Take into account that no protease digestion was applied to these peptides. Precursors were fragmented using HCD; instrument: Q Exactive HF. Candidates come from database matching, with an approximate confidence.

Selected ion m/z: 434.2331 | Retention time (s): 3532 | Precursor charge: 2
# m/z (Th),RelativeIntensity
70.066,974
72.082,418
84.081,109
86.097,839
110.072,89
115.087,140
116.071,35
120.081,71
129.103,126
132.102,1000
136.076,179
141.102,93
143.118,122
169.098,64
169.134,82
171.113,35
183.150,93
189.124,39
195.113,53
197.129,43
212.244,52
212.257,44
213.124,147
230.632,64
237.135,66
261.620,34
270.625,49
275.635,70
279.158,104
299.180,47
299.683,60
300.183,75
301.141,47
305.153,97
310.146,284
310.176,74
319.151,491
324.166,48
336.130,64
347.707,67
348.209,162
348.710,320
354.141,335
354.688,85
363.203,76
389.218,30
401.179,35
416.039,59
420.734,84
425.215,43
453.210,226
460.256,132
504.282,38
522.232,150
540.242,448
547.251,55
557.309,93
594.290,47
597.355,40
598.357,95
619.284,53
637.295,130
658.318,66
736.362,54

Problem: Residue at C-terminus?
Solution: Residue: leucine or isoleucine (L/I).

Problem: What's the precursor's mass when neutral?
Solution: Subtract 1.00728 from the m/z and multiply the result by 2: 866.452 Da.

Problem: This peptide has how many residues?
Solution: Its length is 8 residues.

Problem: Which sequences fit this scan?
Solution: {"SEHVSPVL": "95%"}

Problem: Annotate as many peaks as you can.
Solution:
70.07 → Imm-P
72.08 → Imm-V
86.10 → Imm-L/I
110.07 → Imm-H
132.10 → y1
169.13 → int. PV-28
197.13 → int. PV
237.14 → int. HV
261.62 → b5-18(2+)
270.63 → b5(2+)
310.15 → b6-18(2+)
319.15 → b6(2+)
324.17 → int. HVS
336.13 → b3-18
354.14 → b3
425.22 → a4
453.21 → b4
522.23 → b5-18
540.24 → b5
619.28 → b6-18
637.30 → b6
736.36 → b7

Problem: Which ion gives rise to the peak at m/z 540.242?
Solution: m/z 540.242 is labelled b5, which refers to the first 5 residues (SEHVS), charge 1+.

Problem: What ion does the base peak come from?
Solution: m/z 132.102, ion y1, the last residue (L), charge 1+.

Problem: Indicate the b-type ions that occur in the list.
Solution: b3, b4, b5, b6 and b7.

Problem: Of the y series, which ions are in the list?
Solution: y1.